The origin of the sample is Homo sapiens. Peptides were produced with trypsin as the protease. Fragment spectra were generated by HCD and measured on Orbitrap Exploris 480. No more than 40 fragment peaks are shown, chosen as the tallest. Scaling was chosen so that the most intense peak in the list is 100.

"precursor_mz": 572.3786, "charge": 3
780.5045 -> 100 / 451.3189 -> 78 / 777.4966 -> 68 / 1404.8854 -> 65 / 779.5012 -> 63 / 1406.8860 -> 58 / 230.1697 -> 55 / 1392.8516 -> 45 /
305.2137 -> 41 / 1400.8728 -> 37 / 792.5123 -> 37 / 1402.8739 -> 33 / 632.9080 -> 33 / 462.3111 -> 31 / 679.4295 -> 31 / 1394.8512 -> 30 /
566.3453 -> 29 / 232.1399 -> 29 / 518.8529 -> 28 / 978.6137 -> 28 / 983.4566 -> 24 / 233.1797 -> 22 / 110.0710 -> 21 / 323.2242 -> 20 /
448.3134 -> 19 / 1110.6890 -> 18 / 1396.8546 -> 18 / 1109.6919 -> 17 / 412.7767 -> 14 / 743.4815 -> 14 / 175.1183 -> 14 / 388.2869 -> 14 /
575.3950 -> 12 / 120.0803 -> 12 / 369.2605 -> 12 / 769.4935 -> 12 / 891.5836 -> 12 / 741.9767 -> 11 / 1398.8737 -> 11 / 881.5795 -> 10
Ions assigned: 451.32: y1 | 566.35: y2 | 679.43: y3 | 792.51: y4 | 891.58: y5 | 978.61: y6 | 369.26: b1^2 | 412.78: b2^2 | 462.31: b3^2 | 518.85: b4^2 | 575.40: b5^2 | 632.91: b6^2 | 305.21: tag ion
ID: [TMTpro]-K[TMTpro]SVLLDK[TMTpro]
Posterior probability: 99%
Mods: a TMTpro tag on the N-terminus, a TMTpro tag on K1 and a TMTpro tag on K7 | Formula: C60[13C]21H142N12[15N]6O20 | Bond coverage: 6 of 6 | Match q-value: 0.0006 | Precursor neutral mass: 1714.114 Da | Stretches of unproven order: none